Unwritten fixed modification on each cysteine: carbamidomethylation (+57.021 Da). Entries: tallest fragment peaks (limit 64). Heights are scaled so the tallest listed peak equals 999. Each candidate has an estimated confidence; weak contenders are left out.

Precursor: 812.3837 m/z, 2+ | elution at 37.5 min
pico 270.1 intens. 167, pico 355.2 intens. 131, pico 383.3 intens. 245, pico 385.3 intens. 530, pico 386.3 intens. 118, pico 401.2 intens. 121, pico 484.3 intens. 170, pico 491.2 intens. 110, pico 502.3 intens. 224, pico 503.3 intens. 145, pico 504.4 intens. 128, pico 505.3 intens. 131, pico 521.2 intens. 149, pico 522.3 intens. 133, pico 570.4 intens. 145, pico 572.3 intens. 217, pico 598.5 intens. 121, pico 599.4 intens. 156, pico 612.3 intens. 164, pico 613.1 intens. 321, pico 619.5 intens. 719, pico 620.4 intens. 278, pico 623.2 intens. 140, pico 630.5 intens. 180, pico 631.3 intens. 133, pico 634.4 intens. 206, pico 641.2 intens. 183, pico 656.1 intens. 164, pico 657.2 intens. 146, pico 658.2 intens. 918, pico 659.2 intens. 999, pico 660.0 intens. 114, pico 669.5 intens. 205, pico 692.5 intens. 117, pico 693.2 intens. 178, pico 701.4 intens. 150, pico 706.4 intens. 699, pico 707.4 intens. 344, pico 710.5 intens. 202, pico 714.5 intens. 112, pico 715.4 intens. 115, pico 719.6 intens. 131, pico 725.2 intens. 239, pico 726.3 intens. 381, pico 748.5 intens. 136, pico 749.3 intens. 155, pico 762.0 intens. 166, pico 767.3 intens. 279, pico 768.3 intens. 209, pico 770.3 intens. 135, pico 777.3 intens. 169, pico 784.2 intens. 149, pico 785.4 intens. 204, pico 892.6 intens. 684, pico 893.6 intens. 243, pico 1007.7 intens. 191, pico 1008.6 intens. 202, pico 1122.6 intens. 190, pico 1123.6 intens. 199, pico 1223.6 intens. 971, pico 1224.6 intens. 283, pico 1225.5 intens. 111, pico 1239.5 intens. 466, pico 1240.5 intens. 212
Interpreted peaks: {"y(3)+": 385.3, "y(5)+": 619.5, "y(6)+": 706.4, "y(8)+": 892.6, "y(9)+": 1007.7, "y(10)+": 1122.6, "y(11)+": 1223.6, "y(11)++": 612.3, "y(13)++": 719.6, "b(4)+": 401.2, "b(5)+": 502.3, "b(12)+": 1239.5, "y(4)-NH3+": 505.3, "b(3)-H2O+": 270.1, "b(4)-H2O+": 383.3, "b(5)-H2O+": 484.3, "b(6)-H2O+": 599.4, "y(3)+ isotope": 386.3, "y(5)+ isotope": 620.4, "y(6)+ isotope": 707.4, "y(8)+ isotope": 893.6, "y(11)+ isotope": 1224.6, "b(12)+ isotope": 1240.5}
Matches:
- [Formyl]-SATITDDGESPHPLR, probability 0.55
- S[Formyl]ATITDDGESPHPLR, probability 0.30
Protein: Elongation factor 2 (TCDM_01229, V5DRS6)
Taxon: Trypanosoma cruzi

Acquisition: Taxon: Trypanosoma cruzi Dm28c. Sample conditions: strain: Dm28c; treatment: pull-down bait TceIF4AIII. Proteins were subjected to digestion with trypsin. Note that the instrument was LTQ Orbitrap XL ETD. Fragment tolerance: 0.5 m/z.